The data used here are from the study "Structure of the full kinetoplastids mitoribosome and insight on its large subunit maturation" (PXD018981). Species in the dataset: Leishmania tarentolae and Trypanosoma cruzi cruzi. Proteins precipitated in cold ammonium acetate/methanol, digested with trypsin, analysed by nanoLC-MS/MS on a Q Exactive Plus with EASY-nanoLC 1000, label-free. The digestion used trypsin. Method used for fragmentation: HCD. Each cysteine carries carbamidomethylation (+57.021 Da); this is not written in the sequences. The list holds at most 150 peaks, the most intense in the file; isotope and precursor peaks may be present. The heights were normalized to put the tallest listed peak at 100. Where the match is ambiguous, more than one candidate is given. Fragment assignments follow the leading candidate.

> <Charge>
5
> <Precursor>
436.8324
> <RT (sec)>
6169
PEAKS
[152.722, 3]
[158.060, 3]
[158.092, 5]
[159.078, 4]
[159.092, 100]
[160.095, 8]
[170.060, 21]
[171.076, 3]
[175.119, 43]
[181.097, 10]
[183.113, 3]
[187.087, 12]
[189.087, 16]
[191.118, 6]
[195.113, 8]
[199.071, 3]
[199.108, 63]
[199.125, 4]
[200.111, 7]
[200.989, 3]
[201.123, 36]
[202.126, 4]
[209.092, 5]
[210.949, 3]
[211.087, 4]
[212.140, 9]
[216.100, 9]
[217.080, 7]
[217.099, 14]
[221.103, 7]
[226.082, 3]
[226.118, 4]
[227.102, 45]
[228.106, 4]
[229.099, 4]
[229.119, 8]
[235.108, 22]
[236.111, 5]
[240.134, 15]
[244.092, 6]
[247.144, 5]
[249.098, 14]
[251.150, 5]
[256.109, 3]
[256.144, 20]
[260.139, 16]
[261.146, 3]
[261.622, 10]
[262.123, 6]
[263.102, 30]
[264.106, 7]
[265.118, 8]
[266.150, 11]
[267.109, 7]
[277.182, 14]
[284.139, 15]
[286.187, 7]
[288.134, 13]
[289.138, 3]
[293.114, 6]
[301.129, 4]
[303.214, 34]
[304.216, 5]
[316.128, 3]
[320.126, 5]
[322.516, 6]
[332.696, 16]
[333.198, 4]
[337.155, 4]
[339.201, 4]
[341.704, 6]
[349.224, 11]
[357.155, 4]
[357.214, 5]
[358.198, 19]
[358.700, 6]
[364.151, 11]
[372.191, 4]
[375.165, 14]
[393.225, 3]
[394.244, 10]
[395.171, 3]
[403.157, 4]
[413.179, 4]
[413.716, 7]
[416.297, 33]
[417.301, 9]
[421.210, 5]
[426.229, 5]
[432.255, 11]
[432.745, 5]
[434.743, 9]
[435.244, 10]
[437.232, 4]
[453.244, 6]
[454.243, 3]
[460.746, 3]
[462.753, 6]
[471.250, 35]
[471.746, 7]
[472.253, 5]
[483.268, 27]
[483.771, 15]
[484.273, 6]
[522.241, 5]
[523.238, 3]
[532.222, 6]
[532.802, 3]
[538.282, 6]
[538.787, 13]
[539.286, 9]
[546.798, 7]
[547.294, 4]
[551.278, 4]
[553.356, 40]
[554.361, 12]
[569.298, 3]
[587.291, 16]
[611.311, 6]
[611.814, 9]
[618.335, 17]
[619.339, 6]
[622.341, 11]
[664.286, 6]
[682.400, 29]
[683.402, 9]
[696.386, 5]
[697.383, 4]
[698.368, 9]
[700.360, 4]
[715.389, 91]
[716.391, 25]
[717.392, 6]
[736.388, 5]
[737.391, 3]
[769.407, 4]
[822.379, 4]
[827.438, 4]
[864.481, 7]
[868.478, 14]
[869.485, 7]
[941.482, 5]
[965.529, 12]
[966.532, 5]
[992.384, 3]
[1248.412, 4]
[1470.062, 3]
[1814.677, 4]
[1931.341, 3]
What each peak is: 159.092 = imm. W; 715.389 = y_5; 201.123 = a_2; 471.250 = b_4; 303.214 = y_2; 716.391 = y_5 isotope; 358.198 = y_5²⁺; 618.335 = y_4; 432.255 = y_3; 266.150 = internal-PPA; 622.341 = internal-PMKPPA; 394.244 = internal-KPPA; 611.814 = b_11-NH3²⁺; 698.368 = y_5-NH3; 160.095 = imm. W isotope; 229.119 = b_2; 413.716 = y_6-H2O²⁺; 286.187 = y_2-NH3; 546.798 = b_10²⁺; 619.339 = y_4 isotope; 453.244 = b_4-H2O; 717.392 = y_5 2nd isotope; 358.700 = y_5²⁺ isotope; 462.753 = b_8²⁺; 538.282 = y_13³⁺; 941.482 = y_7; 304.216 = y_2 isotope; 357.214 = b_3; 472.253 = b_4 isotope; 551.278 = b_5-NH3; 339.201 = b_3-H2O; 413.179 = internal-EPW; 202.126 = a_2 isotope; 827.438 = b_7; 454.243 = b_4-H2O isotope; 395.171 = internal-EPW-H2O
Interpretation: DLKNPMKPPAFPEPWERK
Confidence: 0.99
Other possibilities: n/a
Modified residues: none
Elemental formula: C101H154N26O26S
Bonds covered: 12 of 17
Protein match: Uncharacterized protein (LtaPh_2409100, A0A640KI98)
Residues: 741-758
Neutral mass: 2179.126 Da